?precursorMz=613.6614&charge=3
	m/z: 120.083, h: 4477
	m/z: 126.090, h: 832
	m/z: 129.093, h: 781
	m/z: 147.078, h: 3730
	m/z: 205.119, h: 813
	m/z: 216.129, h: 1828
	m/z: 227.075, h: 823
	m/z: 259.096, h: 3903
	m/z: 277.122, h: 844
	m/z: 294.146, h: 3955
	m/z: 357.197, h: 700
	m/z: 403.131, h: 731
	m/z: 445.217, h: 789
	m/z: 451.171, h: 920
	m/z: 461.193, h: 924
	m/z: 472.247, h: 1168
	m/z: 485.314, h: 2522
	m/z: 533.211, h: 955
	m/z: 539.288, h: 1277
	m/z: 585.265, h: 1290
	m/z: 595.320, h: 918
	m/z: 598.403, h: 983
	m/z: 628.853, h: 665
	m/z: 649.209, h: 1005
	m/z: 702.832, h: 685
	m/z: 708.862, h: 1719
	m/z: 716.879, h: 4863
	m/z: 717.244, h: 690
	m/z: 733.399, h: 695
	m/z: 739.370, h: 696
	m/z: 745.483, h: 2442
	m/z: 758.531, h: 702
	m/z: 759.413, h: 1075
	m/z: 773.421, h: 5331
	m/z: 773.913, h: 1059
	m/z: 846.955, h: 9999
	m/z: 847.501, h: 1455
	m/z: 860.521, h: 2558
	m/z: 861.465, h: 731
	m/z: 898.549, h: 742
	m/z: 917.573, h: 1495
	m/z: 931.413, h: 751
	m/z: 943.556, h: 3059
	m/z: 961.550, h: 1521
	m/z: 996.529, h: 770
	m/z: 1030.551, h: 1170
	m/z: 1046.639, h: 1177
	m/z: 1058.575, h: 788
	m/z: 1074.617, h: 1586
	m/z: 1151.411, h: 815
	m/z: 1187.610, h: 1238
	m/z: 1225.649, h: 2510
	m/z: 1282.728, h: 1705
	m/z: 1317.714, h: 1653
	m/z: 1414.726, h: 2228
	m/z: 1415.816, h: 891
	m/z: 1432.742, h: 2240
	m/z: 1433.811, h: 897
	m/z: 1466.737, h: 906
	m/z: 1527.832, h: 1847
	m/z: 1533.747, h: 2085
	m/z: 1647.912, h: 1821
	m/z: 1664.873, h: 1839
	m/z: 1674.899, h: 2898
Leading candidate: ISRKLFDTLNEDLFQ (prob. 0.99)
Modifications: none; Formula: C83H131N21O26; Calculated mass: 1837.9574 Da; Backbone bonds with an ion: 9 of 14; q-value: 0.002; Taxon: Homo sapiens; Residues whose order the peaks leave open: I1-K4, D7-T8, N10-E11
Ions assigned:
ion	m/z
y1	147.078
y2	294.146
b4	485.314
b5	598.403
b6	745.483
b8	961.550
b9	1074.617
b11	1317.714
b12	1432.742
b12++	716.879
b13++	773.421
b14++	846.955
y2-NH3	277.122
b12-H2O	1414.726
b13-H2O	1527.832
b14-H2O	1674.899
a9	1046.639
imm. F	120.083

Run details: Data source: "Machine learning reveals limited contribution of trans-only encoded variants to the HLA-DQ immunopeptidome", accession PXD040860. Sample organism: Homo sapiens. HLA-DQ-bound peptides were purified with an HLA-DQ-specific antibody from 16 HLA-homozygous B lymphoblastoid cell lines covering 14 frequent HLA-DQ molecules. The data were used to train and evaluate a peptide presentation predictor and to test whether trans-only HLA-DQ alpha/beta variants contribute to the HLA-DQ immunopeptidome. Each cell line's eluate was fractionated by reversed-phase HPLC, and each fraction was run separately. Measurement was carried out with no protease digestion. The instrument used was TripleTOF 5600.